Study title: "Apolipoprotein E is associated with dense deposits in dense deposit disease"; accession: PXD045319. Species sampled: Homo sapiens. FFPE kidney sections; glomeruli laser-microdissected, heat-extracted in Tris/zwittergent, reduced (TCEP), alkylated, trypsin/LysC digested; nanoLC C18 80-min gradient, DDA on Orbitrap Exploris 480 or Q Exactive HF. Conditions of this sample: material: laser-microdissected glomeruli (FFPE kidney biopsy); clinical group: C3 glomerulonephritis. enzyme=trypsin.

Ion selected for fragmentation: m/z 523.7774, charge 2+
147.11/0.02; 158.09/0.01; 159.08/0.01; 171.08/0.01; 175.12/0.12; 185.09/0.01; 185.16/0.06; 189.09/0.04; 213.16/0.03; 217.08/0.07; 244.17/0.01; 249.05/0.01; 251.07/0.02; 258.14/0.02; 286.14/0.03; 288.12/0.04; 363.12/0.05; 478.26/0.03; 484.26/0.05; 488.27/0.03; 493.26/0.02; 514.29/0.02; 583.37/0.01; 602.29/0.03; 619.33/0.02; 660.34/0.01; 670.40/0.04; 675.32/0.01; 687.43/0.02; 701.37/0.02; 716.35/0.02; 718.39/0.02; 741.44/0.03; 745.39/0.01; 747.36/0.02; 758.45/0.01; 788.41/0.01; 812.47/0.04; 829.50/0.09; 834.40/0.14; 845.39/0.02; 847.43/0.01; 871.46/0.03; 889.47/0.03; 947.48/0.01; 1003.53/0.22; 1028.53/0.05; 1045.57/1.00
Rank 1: VLSSSETPAR
How sure: toss-up
Lower-ranked matches: VISSLQEDR, toss-up
The evidence is split between these peptides.
Identified fragments (top candidate):
m/z 175.12: y1+
m/z 660.34: y6+
m/z 747.36: y7+
m/z 834.40: y8+
m/z 947.48: y9+
m/z 213.16: b2+
m/z 158.09: y1-NH3+
m/z 185.16: a2+
Probable co-eluting peptide: SEAASGVLRR, 2+, precursor 523.29. Ions: b2+ 217.08, b3+ 288.12, y6+ 687.43, y8+ 829.50, b9+ 871.46